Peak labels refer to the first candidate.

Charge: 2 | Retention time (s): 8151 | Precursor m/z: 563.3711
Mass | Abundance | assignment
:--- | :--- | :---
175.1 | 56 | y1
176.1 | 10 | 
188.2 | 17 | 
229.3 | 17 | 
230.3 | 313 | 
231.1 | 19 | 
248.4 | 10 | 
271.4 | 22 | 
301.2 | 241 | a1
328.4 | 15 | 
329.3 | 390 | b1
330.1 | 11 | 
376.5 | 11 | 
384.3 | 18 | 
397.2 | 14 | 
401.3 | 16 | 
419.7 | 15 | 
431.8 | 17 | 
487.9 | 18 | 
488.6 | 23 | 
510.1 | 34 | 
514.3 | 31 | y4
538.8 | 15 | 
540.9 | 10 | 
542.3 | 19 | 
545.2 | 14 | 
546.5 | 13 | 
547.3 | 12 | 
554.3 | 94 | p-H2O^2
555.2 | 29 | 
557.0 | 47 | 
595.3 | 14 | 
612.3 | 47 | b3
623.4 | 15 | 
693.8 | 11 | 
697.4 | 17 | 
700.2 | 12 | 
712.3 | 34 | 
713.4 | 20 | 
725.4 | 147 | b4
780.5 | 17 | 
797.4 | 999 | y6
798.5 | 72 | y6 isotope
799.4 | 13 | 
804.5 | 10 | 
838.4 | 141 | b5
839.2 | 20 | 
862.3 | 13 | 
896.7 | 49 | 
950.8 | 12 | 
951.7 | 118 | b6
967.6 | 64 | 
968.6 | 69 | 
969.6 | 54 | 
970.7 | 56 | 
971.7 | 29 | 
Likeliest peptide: [+229.1629]-VPWLLLR
Confidence: secure, 99%
Alternatives: none
Monoisotopic mass: 1124.7273 Da
Precursor mass error: +0.3 ppm
Share of listed intensity explained: 64%
Bonds covered: 5 of 6
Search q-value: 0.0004
From protein: Nuclear pore complex protein Nup98-Nup96 (PAPYR_6845, A0ABQ8ULG2)
Protein positions: 2285-2291
Neutral mass: 1124.728 Da
Order not shown by the fragments: P2-W3

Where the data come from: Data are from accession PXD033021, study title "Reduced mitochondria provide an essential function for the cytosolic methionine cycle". Species: Paratrimastix pyriformis. Conditions of this sample: material: cells; tmt channels: differential centrifugation subcellular fractions (LOPIT). Digestion protease: trypsin. The spectra come from Orbitrap Fusion, and fragmentation was by CID. MS2 resolution: low (0.5 m/z tolerance).